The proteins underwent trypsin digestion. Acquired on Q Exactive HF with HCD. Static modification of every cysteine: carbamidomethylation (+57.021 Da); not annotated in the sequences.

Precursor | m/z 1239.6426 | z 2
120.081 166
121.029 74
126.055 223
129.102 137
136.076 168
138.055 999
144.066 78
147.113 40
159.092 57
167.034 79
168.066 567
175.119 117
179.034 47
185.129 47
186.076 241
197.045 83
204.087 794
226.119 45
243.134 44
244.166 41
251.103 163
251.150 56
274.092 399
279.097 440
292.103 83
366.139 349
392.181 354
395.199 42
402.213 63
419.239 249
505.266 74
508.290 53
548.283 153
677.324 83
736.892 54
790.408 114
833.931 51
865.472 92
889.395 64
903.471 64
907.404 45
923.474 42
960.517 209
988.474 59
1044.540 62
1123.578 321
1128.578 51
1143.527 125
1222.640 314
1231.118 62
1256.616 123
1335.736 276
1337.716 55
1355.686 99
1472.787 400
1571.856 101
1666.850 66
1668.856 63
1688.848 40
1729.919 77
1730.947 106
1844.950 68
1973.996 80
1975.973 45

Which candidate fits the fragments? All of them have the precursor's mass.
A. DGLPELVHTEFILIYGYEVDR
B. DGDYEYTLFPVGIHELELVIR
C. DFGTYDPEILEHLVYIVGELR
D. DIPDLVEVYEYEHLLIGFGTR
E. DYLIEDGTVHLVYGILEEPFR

Answer: E
The b and y ions that match come to 1 for A, 1 for B, 1 for C, 2 for D and 24 for E.

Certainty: 90%
Fragment assignments: imm(F) 120.081; imm(Y) 136.076; y1+ 175.119; int IE 243.134; a2+ 251.103; int HL 251.150; b2+ 279.097; b3+ 392.181; y3-NH3+ 402.213; y3+ 419.239; b4+ 505.266; y4+ 548.283; y5+ 677.324; y12++ 736.892; y6+ 790.408; y15++ 865.472; b8-H2O+ 889.395; b8+ 907.404; y8+ 960.517; y9+ 1123.578; b10+ 1143.527; y10+ 1222.640; parent-NH3++ 1231.118; b11+ 1256.616; y11+ 1335.736; b12+ 1355.686; y12+ 1472.787; y13+ 1571.856; b15+ 1688.848; y15+ 1729.919; y16+ 1844.950; y17+ 1973.996